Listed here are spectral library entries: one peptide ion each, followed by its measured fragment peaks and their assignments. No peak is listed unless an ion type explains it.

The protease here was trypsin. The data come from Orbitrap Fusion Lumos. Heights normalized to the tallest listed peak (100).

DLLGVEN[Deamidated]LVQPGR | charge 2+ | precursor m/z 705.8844
175.118 36 y1+
199.179 17 int. LL-CO
200.139 13 int. VQ-CO
201.123 77 a2+
227.175 19 int. LL
228.133 22 int. VQ
229.118 48 b2+
329.192 59 y3+
399.223 28 b4+
457.249 26 y4+
556.318 26 y5+
669.401 30 y6+
784.429 36 y7+
913.473 90 y8+
1012.541 22 y9+
1051.552 13 y10-H2O+
1069.563 100 y10+
1182.643 18 y11+
Confidence: 0.99

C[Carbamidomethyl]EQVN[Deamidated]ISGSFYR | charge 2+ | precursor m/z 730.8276
133.042 15 a1+
136.075 23 Y immonium
173.128 11 int. IS-CO
175.118 27 y1+
183.113 7 int. IS-H2O
201.122 21 int. IS
228.135 9 int. QV
262.085 31 a2+
290.080 36 b2+
400.129 7 b3-H2O+
401.113 7 b3-NH3+
418.138 43 b3+
517.206 6 b4+
629.304 20 y5+
716.335 60 y6+
829.419 60 y7+
944.446 100 y8+
1043.514 50 y9+
1154.547 16 y10-NH3+
1171.573 33 y10+
Confidence: 0.99

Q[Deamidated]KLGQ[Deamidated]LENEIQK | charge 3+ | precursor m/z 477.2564
129.102 53 y1-H2O+
130.086 26 y1-NH3+
147.113 43 y1+
215.139 21 int. Q[Deamidated]L-CO
226.083 18 int. EN-H2O
243.135 17 int. Q[Deamidated]L
244.094 27 int. EN
257.162 22 y2-H2O+
258.145 53 b2+
275.172 30 y2+
357.177 18 int. LEN
388.257 36 y3+
517.300 23 y4+
539.285 34 b5-H2O+
557.295 100 b5+
614.319 20 y5-NH3+
631.343 66 y5+
670.380 38 b6+
742.376 32 y6-H2O+
743.365 35 y6-NH3+
760.385 59 y6+
Confidence: 0.85

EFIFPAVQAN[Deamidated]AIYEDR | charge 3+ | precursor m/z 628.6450
169.096 30 int. PA
171.112 24 int. AV
175.118 67 y1+
228.133 11 int. VQ
249.122 29 a2+
268.165 27 int. PAV
277.117 38 b2+
290.145 28 y2+
316.162 13 int. FPA
372.191 25 b3-H2O+
390.201 26 b3+
396.222 17 int. PAVQ
419.186 20 y3+
519.260 13 b4-H2O+
531.746 13 y9-H2O++
582.253 100 y4+
695.334 49 y5+
705.357 21 b6+
766.373 58 y6+
881.397 59 y7+
952.434 71 y8+
1063.470 18 y9-NH3+
1080.493 37 y9+
1179.564 13 y10+
Confidence: 0.99